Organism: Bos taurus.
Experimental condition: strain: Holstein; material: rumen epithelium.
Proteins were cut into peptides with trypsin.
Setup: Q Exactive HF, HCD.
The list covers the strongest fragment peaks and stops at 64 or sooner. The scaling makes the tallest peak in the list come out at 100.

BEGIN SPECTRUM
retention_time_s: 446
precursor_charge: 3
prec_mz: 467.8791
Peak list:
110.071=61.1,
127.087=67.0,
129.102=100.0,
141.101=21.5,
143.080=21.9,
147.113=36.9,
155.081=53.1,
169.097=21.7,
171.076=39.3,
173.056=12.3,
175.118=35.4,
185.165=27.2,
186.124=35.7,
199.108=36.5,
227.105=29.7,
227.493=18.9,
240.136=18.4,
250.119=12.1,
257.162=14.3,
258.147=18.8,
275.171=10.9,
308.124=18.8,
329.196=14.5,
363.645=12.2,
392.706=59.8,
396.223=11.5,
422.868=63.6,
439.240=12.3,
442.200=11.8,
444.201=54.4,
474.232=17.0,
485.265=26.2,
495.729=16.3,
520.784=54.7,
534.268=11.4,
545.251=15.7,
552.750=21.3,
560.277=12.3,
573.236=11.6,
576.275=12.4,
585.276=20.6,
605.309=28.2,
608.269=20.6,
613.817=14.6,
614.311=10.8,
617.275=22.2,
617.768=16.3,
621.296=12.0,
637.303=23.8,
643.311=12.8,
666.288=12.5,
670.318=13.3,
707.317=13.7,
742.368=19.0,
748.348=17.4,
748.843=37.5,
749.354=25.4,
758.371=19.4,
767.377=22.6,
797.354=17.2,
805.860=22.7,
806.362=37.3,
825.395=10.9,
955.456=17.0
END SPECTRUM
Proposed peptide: APENTM[Oxidation]HAMQQK (confidence 98%)
Modifications: oxidation on M6
Monoisotopic mass: 1400.6177 Da
Mass error: -1.6 ppm
Backbone bonds with an ion: 9 of 11
Source protein: Alpha-actinin-1 (ACTN1, Q3B7N2)
Location: 301-312
Protein's organism: Bos taurus
Order not fixed by the main ion series: T5-M6, M9-Q10
Interpreted peaks: {"immonium H": 110.071, "y1-H2O": 129.102, "a2": 141.101, "y1": 147.113, "b2": 169.097, "y2-H2O": 257.162, "y2-NH3": 258.147, "y2": 275.171, "y11^3": 444.201, "y8^2": 495.729, "y4": 534.268, "y9^2": 552.750, "y10-CH4SO^2": 585.276, "y5": 605.309, "y10-H2O^2": 608.269, "y10^2": 617.275, "y6": 742.368}